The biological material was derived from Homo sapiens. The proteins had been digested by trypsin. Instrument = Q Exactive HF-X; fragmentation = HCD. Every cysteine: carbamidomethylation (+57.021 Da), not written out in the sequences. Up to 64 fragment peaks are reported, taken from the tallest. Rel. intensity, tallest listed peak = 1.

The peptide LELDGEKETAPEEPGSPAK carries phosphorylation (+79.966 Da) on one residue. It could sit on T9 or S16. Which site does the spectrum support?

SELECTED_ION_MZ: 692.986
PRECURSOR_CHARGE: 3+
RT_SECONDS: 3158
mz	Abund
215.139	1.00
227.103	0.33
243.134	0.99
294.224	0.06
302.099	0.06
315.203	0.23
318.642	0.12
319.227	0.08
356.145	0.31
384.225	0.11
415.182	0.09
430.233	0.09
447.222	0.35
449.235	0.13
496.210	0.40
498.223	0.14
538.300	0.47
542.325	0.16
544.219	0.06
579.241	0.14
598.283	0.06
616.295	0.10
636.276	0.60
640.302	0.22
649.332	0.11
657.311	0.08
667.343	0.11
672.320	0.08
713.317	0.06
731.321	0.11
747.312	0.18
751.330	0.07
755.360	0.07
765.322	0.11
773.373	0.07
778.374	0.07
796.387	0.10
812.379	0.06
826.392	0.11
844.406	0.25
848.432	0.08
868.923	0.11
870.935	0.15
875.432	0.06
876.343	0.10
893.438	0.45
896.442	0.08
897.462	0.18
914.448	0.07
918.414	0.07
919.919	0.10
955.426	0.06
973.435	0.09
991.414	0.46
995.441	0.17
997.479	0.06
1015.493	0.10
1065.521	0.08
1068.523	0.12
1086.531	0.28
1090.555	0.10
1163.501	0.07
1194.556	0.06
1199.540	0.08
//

The position is S16, as in LELDGEKETAPEEPGS[Phospho]PAK. The ion evidence from y9^2 at 496.210, y6 at 636.276 and y9 at 991.414 matches a modified S16 and not a modification on T9.

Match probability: 0.99
Marked peaks:
a2 215.139
internal PE 227.103
b2 243.134
internal DGE 302.099
y3 315.203
y6^2 318.642
internal PEE 356.145
y4-H3PO4 384.225
internal ELDG 415.182
internal KETA 430.233
y9-H3PO4^2 447.222
y9^2 496.210
y6-H3PO4 538.300
y6 636.276
b6 657.311
y7-H3PO4 667.343
y7-H2O 747.312
y7 765.322
y8-H3PO4 796.387
y16-H3PO4^2 812.379
y17-H3PO4^2 868.923
y8-H2O 876.343
y9-H3PO4 893.438
b8-H2O 896.442
b8 914.448
y18-H2O^2 973.435
y9 991.414
b9-H2O 997.479
b9 1015.493
y11-H3PO4 1065.521
b10-H2O 1068.523
b10 1086.531
y11 1163.501
y12-H3PO4 1194.556